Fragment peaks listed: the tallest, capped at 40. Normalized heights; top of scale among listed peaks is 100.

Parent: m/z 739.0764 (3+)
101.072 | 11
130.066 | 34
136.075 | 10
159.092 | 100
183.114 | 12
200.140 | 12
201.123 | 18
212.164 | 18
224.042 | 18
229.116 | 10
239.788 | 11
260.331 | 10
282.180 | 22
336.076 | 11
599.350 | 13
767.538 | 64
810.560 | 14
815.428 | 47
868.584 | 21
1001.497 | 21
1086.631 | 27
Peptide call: TREIVESWQSMTPALLLLK - probable
Mods: none; Chemical formula: C100H167N25O29S; Mass error: -0.4 ppm; Backbone bonds with an ion: 5 of 18; Species: Bacillus subtilis; Neutral mass: 2214.207 Da
Assignments: immonium Q = 101.07, immonium W = 159.09, internal VE-CO = 201.12, internal VE = 229.12, internal PAL = 282.18, b5 = 599.35, y7 = 767.54, b7 = 815.43, y8 = 868.58, b8 = 1001.50

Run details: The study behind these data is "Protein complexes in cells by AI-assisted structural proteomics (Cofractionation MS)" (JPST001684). The sample was taken from Bacillus subtilis subsp. subtilis str. 168. Sample conditions: strain: 168. Digestion protease: trypsin. Source instrument: Q Exactive.